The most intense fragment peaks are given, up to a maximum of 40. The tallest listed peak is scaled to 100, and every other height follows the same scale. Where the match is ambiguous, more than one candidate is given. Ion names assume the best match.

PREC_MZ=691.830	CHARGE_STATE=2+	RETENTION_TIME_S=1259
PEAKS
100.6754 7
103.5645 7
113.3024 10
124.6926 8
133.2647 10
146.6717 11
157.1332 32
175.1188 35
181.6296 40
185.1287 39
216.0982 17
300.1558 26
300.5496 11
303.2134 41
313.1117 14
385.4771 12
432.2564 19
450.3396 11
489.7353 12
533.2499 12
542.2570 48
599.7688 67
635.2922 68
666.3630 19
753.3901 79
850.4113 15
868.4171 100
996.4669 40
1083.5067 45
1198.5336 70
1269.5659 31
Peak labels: 175.1188 = y(1) +R, 303.2134 = y(2) +K, 432.2564 = y(3) +E, 666.3630 = y(5) +SF, 753.3901 = y(6) +S, 868.4171 = y(7) +D, 996.4669 = y(8) +Q, 1083.5067 = y(9) +S, 542.2570 = y(9)²⁺, 1198.5336 = y(10) +D, 599.7688 = y(10)²⁺, 1269.5659 = y(11) +A, 635.2922 = y(11)²⁺, 185.1287 = b(2) +IA, 300.1558 = b(3) +D, 850.4113 = y(7)-H2O, 489.7353 = y(8)-H2O²⁺, 533.2499 = y(9)-H2O²⁺, 157.1332 = a(2), 216.0982 = int(SQ)
Putative IDs:
1) IADSQDSSFEKR: 0.99
Measured neutral mass: 1381.645 Da
Order not shown by the fragments: S8-F9

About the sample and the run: The specimen is from Arabidopsis thaliana. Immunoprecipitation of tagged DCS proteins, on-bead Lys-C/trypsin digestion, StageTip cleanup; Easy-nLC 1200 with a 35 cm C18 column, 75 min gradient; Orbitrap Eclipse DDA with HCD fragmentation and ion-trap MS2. Protease: trypsin. Note that fragmentation was by HCD.